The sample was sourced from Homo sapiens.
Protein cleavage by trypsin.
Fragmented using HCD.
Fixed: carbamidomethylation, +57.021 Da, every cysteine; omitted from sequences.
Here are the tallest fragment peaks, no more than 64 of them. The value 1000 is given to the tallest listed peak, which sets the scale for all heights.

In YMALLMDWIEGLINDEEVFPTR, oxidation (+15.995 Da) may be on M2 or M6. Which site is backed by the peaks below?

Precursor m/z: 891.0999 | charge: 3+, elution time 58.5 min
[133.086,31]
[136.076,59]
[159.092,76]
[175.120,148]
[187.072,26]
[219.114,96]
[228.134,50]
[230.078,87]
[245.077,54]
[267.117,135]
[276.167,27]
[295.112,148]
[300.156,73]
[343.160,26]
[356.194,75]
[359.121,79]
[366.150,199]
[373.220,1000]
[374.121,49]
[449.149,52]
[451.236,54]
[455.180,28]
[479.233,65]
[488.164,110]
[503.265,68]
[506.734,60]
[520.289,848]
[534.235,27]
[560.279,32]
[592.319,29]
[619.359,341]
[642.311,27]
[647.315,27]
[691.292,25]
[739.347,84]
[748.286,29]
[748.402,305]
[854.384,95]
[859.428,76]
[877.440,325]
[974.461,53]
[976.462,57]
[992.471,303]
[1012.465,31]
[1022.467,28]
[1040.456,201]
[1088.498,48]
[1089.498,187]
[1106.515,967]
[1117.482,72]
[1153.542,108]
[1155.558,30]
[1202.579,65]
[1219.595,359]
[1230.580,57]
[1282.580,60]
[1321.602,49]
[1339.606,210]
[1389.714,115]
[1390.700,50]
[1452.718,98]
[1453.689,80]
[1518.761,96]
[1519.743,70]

Site = M6; peptide = YMALLM[Oxidation]DWIEGLINDEEVFPTR. The assignment to M6 agrees with b2 at 295.112, b3 at 366.150 and b4 at 479.233, while the assignment to M2 does not.

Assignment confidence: 99%
Annotation:
  175.120 y1 +R
  276.167 y2 +T
  373.220 y3 +P
  520.289 y4 +F
  619.359 y5 +V
  748.402 y6 +E
  877.440 y7 +E
  992.471 y8 +D
  1106.515 y9 +N
  1219.595 y10 +I
  1389.714 y12 +GL
  1518.761 y13 +E
  295.112 b2 +YM
  366.150 b3 +A
  479.233 b4 +L
  592.319 b5 +L
  739.347 b6 +M[Oxidation]
  854.384 b7 +D
  1040.456 b8 +W
  1153.542 b9 +I
  1282.580 b10 +E
  1339.606 b11 +G
  356.194 y3-NH3
  503.265 y4-NH3
  859.428 y7-H2O
  974.461 y8-H2O
  1088.498 y9-H2O
  1089.498 y9-NH3
  1202.579 y10-NH3
  976.462 b8-CH4SO
  1321.602 b11-H2O
  267.117 a2
  451.236 a4
  1012.465 a8
  187.072 internal-EG
  228.134 internal-IN
  230.078 internal-ND
  245.077 internal-DE
  300.156 internal-IEG
  343.160 internal-IND
  359.121 internal-NDE
  374.121 internal-DEE
  449.149 internal-M[Oxidation]DW
  488.164 internal-NDEE
  136.076 immonium Y
  159.092 immonium W